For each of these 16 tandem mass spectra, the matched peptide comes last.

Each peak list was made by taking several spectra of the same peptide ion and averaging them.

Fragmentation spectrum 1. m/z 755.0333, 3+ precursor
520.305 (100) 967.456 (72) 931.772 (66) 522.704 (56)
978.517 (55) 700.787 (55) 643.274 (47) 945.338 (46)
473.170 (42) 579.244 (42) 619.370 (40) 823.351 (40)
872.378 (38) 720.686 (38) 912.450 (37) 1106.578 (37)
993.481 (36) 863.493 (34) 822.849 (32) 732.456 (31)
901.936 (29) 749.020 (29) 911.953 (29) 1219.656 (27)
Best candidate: NYYHDN[+0.9840]HVIQDMLVPLYK
Assignment confidence: high
Not ruled out: none
Fragment matches:
mz,ion
520.31,y4
619.37,y5
732.46,y6
863.49,y7
978.52,y8
1106.58,y9
1219.66,y10
911.95,y15²⁺
993.48,y16²⁺
945.34,b7
473.17,b7²⁺
522.70,b8²⁺
579.24,b9²⁺
643.27,b10²⁺
700.79,b11²⁺
822.85,b13²⁺
872.38,b14²⁺
749.02,precursor-H2O³⁺
823.35,b13²⁺ 13C
912.45,y15²⁺ 13C

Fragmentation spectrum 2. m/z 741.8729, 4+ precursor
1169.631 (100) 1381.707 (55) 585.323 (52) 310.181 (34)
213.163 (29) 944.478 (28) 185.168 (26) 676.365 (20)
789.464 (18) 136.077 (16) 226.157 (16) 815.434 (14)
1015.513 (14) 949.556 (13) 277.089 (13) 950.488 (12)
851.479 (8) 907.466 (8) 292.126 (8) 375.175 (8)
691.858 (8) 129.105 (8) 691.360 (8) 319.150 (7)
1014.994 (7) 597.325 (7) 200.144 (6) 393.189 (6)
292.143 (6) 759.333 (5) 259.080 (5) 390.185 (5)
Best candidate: LVYQTALM[+15.9949]ESGFNLPDPKEFASSIYK
Assignment confidence: fairly high
Not ruled out: none
Fragment matches:
mz,ion
310.18,y2
597.33,y5
815.43,y7
944.48,y8
1169.63,y10
585.32,y10²⁺
1381.71,y12
691.36,y12²⁺
950.49,y17²⁺
1014.99,y18²⁺
213.16,b2
676.37,b6
789.46,b7
129.11,y1-H2O
185.17,a2
226.16,internal-PK
259.08,internal-M[+15.9949]E-H2O
277.09,internal-M[+15.9949]E
136.08,imm. Y
691.86,y12²⁺ 13C

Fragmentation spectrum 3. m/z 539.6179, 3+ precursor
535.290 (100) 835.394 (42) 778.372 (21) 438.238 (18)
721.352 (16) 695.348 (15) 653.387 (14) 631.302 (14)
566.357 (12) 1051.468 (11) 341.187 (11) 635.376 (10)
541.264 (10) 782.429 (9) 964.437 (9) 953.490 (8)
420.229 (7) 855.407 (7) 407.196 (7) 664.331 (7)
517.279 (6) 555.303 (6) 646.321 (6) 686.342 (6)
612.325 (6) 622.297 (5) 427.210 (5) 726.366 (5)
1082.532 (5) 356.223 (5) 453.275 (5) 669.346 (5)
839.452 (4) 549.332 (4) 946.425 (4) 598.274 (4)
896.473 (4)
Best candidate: NLKPISEGGGEPPHGK
Assignment confidence: high
Not ruled out: none
Fragment matches:
mz,ion
341.19,y3
438.24,y4
535.29,y5
664.33,y6
721.35,y7
778.37,y8
835.39,y9
964.44,y10
1051.47,y11
631.30,y13²⁺
695.35,y14²⁺
356.22,b3
453.28,b4
566.36,b5
653.39,b6
782.43,b7
839.45,b8
420.23,b8²⁺
896.47,b9
953.49,b10
1082.53,b11
646.32,y6-H2O
946.43,y10-H2O
622.30,y13-H2O²⁺
686.34,y14-H2O²⁺
549.33,b5-NH3
635.38,b6-H2O
427.21,internal-PISE

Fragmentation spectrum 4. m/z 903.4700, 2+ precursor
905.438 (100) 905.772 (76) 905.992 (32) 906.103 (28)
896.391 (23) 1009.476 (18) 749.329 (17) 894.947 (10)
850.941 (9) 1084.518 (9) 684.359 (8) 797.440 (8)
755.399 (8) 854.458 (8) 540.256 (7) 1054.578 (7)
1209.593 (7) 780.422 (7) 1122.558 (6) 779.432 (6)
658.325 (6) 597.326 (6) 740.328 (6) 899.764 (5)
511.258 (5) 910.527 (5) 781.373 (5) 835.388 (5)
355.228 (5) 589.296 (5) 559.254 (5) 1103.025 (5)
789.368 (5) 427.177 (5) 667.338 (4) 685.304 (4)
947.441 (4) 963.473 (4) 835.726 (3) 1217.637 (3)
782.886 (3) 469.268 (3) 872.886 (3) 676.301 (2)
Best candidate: LQINQSIIFC[+57.0215]NSVNR
Assignment confidence: high
Not ruled out: none
Fragment matches:
mz,ion
589.30,y5
749.33,y6
896.39,y7
1009.48,y8
1122.56,y9
1209.59,y10
782.89,y13²⁺
355.23,b3
469.27,b4
597.33,b5
684.36,b6
797.44,b7
910.53,b8
1217.64,b10
667.34,b6-NH3
779.43,b7-H2O
780.42,b7-NH3
894.95,precursor-NH3²⁺

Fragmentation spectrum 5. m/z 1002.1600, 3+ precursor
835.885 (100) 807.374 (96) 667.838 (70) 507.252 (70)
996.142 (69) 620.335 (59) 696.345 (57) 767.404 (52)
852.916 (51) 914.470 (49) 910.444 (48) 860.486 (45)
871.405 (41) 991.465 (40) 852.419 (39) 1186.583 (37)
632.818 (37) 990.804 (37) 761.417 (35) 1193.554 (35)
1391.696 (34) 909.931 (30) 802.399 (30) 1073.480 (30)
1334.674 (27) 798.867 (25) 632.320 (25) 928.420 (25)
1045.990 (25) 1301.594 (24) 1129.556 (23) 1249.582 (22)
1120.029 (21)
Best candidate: LVHTGPGVVSMANAGPNTN[+0.9840]GSQFFIC[+57.0215]TVK
Assignment confidence: fairly high
Not ruled out: none
Fragment matches:
mz,ion
507.25,y4
620.34,y5
767.40,y6
914.47,y7
1129.56,y9
1186.58,y10
1301.59,y11
807.37,y14²⁺
835.89,y15²⁺
871.41,y16²⁺
928.42,y17²⁺
761.42,b8
860.49,b9
632.32,b13²⁺
1334.67,b14
667.84,b14²⁺
1391.70,b15
696.35,b15²⁺
852.42,b18²⁺
909.93,b19²⁺
1045.99,b22²⁺
1249.58,b25²⁺
798.87,y14-NH3²⁺
996.14,precursor-H2O³⁺
632.82,b13²⁺ 13C
852.92,b18²⁺ 13C
910.44,b19²⁺ 13C

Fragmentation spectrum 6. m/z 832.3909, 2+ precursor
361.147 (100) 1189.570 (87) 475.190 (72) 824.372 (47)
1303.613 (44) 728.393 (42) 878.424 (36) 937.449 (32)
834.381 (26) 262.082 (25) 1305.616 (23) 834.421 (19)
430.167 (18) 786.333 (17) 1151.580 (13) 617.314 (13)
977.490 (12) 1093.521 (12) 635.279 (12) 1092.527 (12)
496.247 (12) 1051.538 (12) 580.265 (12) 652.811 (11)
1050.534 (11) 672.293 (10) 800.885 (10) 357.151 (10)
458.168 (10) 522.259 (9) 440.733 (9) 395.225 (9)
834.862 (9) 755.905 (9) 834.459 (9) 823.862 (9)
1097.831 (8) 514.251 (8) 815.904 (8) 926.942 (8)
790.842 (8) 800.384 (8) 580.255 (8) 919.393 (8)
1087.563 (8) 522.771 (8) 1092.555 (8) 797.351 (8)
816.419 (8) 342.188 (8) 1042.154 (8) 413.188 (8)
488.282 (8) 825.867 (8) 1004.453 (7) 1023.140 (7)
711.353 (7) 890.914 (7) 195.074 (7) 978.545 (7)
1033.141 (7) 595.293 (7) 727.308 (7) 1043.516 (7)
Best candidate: M[+15.9949]NVNPDVNFEELAR
Assignment confidence: high
Not ruled out: none
Fragment matches:
mz,ion
488.28,y4
617.31,y5
878.42,y7
977.49,y8
1092.53,y9
1189.57,y10
595.29,y10²⁺
1303.61,y11
262.08,b2
361.15,b3
475.19,b4
786.33,b7
458.17,b4-NH3
800.38,precursor-CH4SO²⁺
823.86,precursor-NH3²⁺
800.89,precursor-CH4SO²⁺ 13C
1093.52,y9 13C

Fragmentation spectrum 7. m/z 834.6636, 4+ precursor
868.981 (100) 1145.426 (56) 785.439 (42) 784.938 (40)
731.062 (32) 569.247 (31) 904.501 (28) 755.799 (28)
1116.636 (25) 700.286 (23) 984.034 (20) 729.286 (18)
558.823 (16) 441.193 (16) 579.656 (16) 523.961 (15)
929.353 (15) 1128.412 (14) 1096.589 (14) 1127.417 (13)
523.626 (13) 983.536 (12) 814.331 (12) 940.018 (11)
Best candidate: PEDVQMNDSEPQSAAPAPAAAAAPALSTLHHLK
Assignment confidence: fairly high
Not ruled out: none
Fragment matches:
mz,ion
1116.64,y10
558.82,y10²⁺
784.94,y16²⁺
523.63,y16³⁺
868.98,y18²⁺
579.66,y18³⁺
904.50,y19²⁺
940.02,y20²⁺
983.54,y21²⁺
731.06,y23³⁺
441.19,b4
569.25,b5
700.29,b6
814.33,b7
929.35,b8
1145.43,b10
1127.42,b10-H2O
523.96,y16³⁺ 13C
785.44,y16²⁺ 13C
984.03,y21²⁺ 13C
1128.41,b10-H2O 13C

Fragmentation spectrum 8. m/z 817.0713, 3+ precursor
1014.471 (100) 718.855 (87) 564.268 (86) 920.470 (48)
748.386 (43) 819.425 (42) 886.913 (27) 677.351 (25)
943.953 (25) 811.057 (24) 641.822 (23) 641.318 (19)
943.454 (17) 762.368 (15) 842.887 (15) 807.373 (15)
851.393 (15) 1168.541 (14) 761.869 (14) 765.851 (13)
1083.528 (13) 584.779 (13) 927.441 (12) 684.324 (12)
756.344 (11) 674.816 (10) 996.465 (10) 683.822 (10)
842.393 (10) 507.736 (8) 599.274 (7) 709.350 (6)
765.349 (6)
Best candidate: LLRDENDASPGPTYTAAIPEYR
Assignment confidence: fairly high
Not ruled out: none
Fragment matches:
mz,ion
564.27,y4
677.35,y5
748.39,y6
819.43,y7
920.47,y8
1083.53,y9
641.32,y11²⁺
761.87,y14²⁺
927.44,b8
1014.47,b9
507.74,b9²⁺
1168.54,b11
584.78,b11²⁺
683.82,b13²⁺
765.35,b14²⁺
851.39,b16²⁺
886.91,b17²⁺
943.45,b18²⁺
709.35,y13-H2O²⁺
996.47,b9-H2O
674.82,b13-H2O²⁺
756.34,b14-H2O²⁺
842.39,b16-H2O²⁺
842.89,b16-NH3²⁺
811.06,precursor-H2O³⁺
641.82,y11²⁺ 13C
684.32,b13²⁺ 13C
762.37,y14²⁺ 13C
943.95,b18²⁺ 13C

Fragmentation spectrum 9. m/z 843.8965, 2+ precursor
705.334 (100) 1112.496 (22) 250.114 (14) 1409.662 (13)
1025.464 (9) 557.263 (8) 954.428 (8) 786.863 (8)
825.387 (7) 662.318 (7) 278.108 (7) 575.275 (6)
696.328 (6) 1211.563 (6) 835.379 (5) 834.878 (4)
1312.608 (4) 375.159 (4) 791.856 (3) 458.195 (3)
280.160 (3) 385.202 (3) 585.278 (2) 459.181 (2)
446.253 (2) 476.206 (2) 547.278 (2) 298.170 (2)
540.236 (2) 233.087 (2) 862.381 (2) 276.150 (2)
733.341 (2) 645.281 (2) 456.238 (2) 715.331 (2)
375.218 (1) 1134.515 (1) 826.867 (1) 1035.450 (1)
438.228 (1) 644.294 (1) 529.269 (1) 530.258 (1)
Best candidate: NYPTVSAEYSEAVEK
Assignment confidence: high
Not ruled out: none
Fragment matches:
mz,ion
276.15,y2
375.22,y3
446.25,y4
825.39,y7
954.43,y8
1211.56,y11
1312.61,y12
1409.66,y13
705.33,y13²⁺
786.86,y14²⁺
278.11,b2
375.16,b3
476.21,b4
575.28,b5
733.34,b7
862.38,b8
696.33,y13-H2O²⁺
458.20,b4-H2O
459.18,b4-NH3
557.26,b5-H2O
644.29,b6-H2O
645.28,b6-NH3
715.33,b7-H2O
250.11,a2
547.28,a5
834.88,precursor-H2O²⁺
835.38,precursor-NH3²⁺
280.16,internal-PTV-H2O
298.17,internal-PTV
385.20,internal-PTVS
456.24,internal-PTVSA
585.28,internal-PTVSAE

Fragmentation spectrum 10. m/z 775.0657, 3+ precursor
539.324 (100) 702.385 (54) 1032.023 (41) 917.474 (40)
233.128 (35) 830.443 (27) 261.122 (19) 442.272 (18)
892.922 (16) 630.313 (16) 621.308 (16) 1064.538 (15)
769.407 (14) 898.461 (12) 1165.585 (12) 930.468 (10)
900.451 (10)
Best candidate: M[+15.9949]IPTKPM[+15.9949]VVETFSQYPPLGR
Assignment confidence: fairly high
Not ruled out: none
Fragment matches:
mz,ion
442.27,y4
539.32,y5
702.39,y6
830.44,y7
917.47,y8
1064.54,y9
1165.59,y10
1032.02,y18²⁺
261.12,b2
930.47,b8
630.31,b11²⁺
892.92,b15²⁺
900.45,y8-NH3
621.31,b11-H2O²⁺
233.13,a2

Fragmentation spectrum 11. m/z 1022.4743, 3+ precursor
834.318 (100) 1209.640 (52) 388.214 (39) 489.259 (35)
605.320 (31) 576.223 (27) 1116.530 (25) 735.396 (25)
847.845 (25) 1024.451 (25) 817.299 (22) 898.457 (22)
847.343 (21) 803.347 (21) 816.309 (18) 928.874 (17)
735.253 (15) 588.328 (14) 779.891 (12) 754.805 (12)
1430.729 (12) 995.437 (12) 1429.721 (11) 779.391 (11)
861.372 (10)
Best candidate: M[+15.9949]DATANDVPSEFDVQGYPTLYFVTPSGK
Assignment confidence: fairly high
Not ruled out: none
Fragment matches:
mz,ion
388.21,y4
489.26,y5
588.33,y6
735.40,y7
898.46,y8
1209.64,y11
605.32,y11²⁺
1429.72,y13
779.39,y14²⁺
1116.53,y20²⁺
735.25,b7
834.32,b8
816.31,b8-H2O
817.30,b8-NH3
576.22,internal-PSEFD
779.89,y14²⁺ 13C
1430.73,y13 13C

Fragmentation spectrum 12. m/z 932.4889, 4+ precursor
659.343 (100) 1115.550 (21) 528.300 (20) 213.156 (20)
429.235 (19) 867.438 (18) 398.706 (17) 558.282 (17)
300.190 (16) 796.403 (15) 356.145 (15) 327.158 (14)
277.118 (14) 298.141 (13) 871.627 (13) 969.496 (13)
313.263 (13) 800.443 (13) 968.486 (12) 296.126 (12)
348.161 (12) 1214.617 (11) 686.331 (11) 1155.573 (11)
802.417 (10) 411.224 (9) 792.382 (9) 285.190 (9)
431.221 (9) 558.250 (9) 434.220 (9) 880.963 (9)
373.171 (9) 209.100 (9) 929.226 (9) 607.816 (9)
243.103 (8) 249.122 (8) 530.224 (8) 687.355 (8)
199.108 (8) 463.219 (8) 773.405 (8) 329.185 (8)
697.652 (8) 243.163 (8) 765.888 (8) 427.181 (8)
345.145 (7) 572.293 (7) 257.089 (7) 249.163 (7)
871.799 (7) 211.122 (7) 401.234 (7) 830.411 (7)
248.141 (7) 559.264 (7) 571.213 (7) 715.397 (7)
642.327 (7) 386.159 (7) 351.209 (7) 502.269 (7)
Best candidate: LVSEVGKSPEEVFEALKNQTVDLVFTAHPTQSAR
Assignment confidence: fairly high
Not ruled out: none
Fragment matches:
mz,ion
659.34,y6
796.40,y7
398.71,y7²⁺
867.44,y8
434.22,y8²⁺
968.49,y9
1115.55,y10
558.28,y10²⁺
1214.62,y11
607.82,y11²⁺
213.16,b2
300.19,b3
429.24,b4
528.30,b5
800.44,b8
1155.57,b11
765.89,b14²⁺
642.33,y6-NH3
411.22,b4-H2O
792.38,b15-H2O²⁺
401.23,a4
199.11,internal-PT
209.10,internal-AH
243.10,internal-NQ
249.12,internal-FT
277.12,internal-FE
285.19,internal-VGK
329.19,internal-QTV
356.15,internal-PEE
373.17,internal-SEVG
969.50,y9 13C

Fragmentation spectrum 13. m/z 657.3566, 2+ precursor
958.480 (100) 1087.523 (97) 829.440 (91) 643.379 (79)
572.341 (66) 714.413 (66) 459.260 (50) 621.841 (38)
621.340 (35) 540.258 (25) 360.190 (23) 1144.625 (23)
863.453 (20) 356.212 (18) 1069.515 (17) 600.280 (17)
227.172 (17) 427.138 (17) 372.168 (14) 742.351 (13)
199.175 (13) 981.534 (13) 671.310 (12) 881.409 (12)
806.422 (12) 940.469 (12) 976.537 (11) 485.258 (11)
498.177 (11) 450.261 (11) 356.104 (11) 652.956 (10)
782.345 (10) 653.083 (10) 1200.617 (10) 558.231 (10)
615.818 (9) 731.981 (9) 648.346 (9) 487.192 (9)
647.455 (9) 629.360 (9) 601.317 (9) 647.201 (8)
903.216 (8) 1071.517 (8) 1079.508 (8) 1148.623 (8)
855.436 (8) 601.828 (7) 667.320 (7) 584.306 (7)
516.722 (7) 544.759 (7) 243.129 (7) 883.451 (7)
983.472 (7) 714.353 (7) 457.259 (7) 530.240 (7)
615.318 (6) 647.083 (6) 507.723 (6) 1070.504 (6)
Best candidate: LLEEDAALVNAR
Assignment confidence: high
Not ruled out: none
Fragment matches:
mz,ion
360.19,y3
459.26,y4
572.34,y5
643.38,y6
714.41,y7
829.44,y8
958.48,y9
1087.52,y10
227.17,b2
356.21,b3
485.26,b4
600.28,b5
671.31,b6
742.35,b7
855.44,b8
940.47,y9-H2O
1069.52,y10-H2O
1070.50,y10-NH3
199.18,a2
457.26,a4
714.35,a7
648.35,precursor-H2O²⁺
243.13,internal-LE
372.17,internal-LEE
487.19,internal-LEED
1071.52,y10-NH3 13C

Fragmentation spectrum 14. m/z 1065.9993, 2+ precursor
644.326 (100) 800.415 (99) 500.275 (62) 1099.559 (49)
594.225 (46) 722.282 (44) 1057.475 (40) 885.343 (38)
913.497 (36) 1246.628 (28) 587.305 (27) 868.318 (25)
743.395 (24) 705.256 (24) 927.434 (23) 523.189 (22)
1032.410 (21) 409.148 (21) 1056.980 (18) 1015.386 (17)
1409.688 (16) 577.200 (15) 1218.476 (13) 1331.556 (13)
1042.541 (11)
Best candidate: NYMNAQYFGEIGVGSPQQK
Assignment confidence: high
Not ruled out: none
Fragment matches:
mz,ion
500.28,y4
587.31,y5
644.33,y6
743.40,y7
800.42,y8
913.50,y9
1042.54,y10
1099.56,y11
1246.63,y12
1409.69,y13
927.43,y17²⁺
409.15,b3
523.19,b4
594.23,b5
722.28,b6
885.34,b7
1032.41,b8
1218.48,b10
1331.56,b11
577.20,b5-NH3
705.26,b6-NH3
868.32,b7-NH3
1015.39,b8-NH3
1056.98,precursor-H2O²⁺
1057.48,precursor-NH3²⁺

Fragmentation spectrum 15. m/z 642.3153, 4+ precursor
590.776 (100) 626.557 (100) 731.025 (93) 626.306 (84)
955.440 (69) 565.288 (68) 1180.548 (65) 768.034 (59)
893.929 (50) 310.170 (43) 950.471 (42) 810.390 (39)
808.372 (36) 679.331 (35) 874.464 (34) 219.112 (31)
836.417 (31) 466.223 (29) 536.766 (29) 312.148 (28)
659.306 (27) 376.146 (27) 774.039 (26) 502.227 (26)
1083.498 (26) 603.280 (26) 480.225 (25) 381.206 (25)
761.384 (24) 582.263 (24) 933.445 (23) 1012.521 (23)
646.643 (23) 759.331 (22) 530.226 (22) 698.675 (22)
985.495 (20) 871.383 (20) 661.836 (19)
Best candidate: M[+15.9949]VEPGHLDQLLHPQFENPSAYK
Assignment confidence: high
Not ruled out: none
Fragment matches:
mz,ion
310.17,y2
381.21,y3
565.29,y5
679.33,y6
808.37,y7
955.44,y8
1083.50,y9
1180.55,y10
590.78,y10²⁺
659.31,y11²⁺
836.42,y14²⁺
893.93,y15²⁺
950.47,y16²⁺
698.68,y18³⁺
731.03,y19³⁺
774.04,y20³⁺
376.15,b3
530.23,b5
582.26,y10-NH3²⁺
312.15,b3-CH4SO
466.22,b5-CH4SO
603.28,b6-CH4SO
219.11,a2
502.23,a5
626.31,precursor-CH4SO⁴⁺
626.56,precursor-CH4SO⁴⁺ 13C

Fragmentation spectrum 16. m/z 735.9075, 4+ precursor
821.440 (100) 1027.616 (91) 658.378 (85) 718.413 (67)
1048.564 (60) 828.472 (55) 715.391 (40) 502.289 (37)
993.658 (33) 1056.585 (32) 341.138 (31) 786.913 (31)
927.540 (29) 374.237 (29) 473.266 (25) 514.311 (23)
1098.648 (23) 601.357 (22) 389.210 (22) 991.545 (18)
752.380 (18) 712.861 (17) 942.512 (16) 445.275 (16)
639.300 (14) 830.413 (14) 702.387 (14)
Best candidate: LLEPVYLVEIQAPENALGGIYGVLNQK
Assignment confidence: fairly high
Not ruled out: none
Fragment matches:
mz,ion
389.21,y3
502.29,y4
601.36,y5
658.38,y6
821.44,y7
991.55,y9
1048.56,y10
786.91,y15²⁺
715.39,b6
828.47,b7
927.54,b8
1056.59,b9
341.14,internal-PEN
473.27,internal-PVYL

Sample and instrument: The specimen is from Zea mays. Fragmentation by CID.